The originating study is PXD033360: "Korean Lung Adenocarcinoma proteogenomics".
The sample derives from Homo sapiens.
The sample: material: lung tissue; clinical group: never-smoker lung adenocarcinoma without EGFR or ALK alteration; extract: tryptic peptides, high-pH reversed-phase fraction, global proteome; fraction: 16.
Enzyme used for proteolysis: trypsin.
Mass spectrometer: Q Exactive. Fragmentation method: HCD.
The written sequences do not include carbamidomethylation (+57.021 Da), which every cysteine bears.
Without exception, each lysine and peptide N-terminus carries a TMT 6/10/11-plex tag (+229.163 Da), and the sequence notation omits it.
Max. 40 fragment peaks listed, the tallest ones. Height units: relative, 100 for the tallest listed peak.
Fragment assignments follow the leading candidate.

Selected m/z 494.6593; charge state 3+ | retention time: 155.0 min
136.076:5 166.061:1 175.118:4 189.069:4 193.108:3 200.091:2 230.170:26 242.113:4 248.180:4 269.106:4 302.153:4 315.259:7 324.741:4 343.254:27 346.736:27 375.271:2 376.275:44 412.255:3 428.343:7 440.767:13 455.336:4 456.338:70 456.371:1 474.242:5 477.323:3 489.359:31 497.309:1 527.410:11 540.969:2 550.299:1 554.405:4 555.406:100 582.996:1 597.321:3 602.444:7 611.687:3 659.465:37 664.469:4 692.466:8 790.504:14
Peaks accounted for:
189.069: internal MG
230.170: cleaved tag
269.106: internal HM
302.153: internal MGL
315.259: a1
343.254: b1
346.736: b4²⁺
376.275: y1
412.255: b5²⁺
428.343: a2
440.767: b6²⁺
456.338: b2
489.359: y2
497.309: b7²⁺
527.410: a3
555.406: b3
602.444: y3
659.465: y4
664.469: a4
692.466: b4
790.504: y5
Best match: LLVHMGLLK 0.99
Molecular formula: C64[13C]8H126N14[15N]2O14S
Precursor error: -0.6 ppm
Explained intensity: 89%
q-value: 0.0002
Protein's organism: Homo sapiens
Stretches of unproven order: none